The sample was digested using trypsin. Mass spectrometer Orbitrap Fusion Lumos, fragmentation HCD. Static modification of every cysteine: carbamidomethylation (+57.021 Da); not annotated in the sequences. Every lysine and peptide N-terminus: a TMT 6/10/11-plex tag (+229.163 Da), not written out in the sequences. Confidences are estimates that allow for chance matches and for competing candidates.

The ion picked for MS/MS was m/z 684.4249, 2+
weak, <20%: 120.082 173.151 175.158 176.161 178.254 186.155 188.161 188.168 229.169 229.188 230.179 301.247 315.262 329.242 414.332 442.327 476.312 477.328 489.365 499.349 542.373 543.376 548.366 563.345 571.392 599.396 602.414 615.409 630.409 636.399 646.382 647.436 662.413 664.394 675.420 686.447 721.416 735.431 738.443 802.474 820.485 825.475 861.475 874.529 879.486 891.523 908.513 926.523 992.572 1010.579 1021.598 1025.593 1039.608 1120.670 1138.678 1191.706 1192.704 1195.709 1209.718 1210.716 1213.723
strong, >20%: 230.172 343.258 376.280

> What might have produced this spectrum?
LVTSW[Trp->Kynurenin]ATK - 90%

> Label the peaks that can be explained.
376.28 -> y1+, 477.33 -> y2+, 548.37 -> y3+, 738.44 -> y4+, 825.48 -> y5+, 926.52 -> y6+, 1025.59 -> y7+, 343.26 -> b1+, 442.33 -> b2+, 543.38 -> b3+, 630.41 -> b4+, 820.49 -> b5+, 891.52 -> b6+, 992.57 -> b7+, 721.42 -> y4-NH3+, 908.51 -> y6-H2O+, 802.47 -> b5-H2O+, 315.26 -> a1+, 414.33 -> a2+, 602.41 -> a4+, 675.42 -> precursor-H2O++, 230.17 -> intact tag

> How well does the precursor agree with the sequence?
The calculated value is m/z 684.4186, and the resulting error is +9.2 ppm.

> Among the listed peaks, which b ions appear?
b1, b2, b3, b4, b5, b6 and b7.

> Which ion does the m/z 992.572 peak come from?
The ion b7+ accounts for m/z 992.572: the first 7 residues (LVTSWAT), charge 1+.